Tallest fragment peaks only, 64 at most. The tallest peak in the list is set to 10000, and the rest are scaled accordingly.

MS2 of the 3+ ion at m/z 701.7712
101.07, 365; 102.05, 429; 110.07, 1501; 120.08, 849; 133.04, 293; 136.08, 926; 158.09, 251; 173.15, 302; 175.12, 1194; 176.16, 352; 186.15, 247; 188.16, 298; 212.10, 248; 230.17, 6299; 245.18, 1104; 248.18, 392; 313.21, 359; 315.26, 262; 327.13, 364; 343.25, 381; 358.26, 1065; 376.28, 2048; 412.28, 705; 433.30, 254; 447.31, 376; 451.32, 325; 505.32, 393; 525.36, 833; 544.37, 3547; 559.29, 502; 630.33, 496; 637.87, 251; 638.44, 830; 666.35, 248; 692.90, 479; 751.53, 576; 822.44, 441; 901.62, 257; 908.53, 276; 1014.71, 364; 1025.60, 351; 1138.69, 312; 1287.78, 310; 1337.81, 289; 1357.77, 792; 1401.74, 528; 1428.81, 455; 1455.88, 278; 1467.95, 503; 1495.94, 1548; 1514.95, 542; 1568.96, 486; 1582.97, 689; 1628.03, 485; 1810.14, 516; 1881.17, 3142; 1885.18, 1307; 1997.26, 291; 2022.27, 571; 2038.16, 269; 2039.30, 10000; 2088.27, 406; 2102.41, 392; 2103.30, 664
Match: [+229.1629]-M[+15.9949]VILLC[+57.0215]NLK[+229.1629]PAK[+229.1629], 0.90
Molecular formula: C87[13C]12H174N19[15N]3O22S2
Calculated mass: 2102.2928 Da
Precursor mass error: -0.5 ppm
Intensity explained: 38%
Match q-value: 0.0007
Source protein: Aminoacyl tRNA synthase complex-interacting multifunctional protein 1 (AIMP1, Q12904)
Protein's organism: Homo sapiens
Neutral mass: 2102.292 Da
Stretches of unproven order: M1-V2, L4-N7
Annotation: {"C(cam) immonium": 133.04, "cleaved tag": 230.17, "y_1-H2O": 358.26, "y_1": 376.28, "b_2-CH4SO": 412.28, "y_2": 447.31, "y_4²⁺": 451.32, "b_3-CH4SO": 525.36, "y_3": 544.37, "b_4-CH4SO": 638.44, "b_5-CH4SO": 751.53, "y_4": 901.62, "y_5": 1014.71, "b_7-CH4SO": 1025.60, "b_8-CH4SO": 1138.69, "b_9-CH4SO": 1495.94, "y_9": 1514.95, "y_10": 1628.03, "p": 2103.30}

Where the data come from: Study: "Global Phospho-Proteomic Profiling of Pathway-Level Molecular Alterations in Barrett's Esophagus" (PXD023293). The biological source of the sample is Homo sapiens. Experimental condition: material: esophageal biopsy; multiplexed: Barrett's esophagus, paired adjacent normal and non-Barrett's control biopsies. Enzyme used for proteolysis: trypsin. The instrument in this experiment was Q Exactive HF-X. These are deconvoluted peaks, so an ion of higher charge, the precursor included, can appear at its 1+ m/z.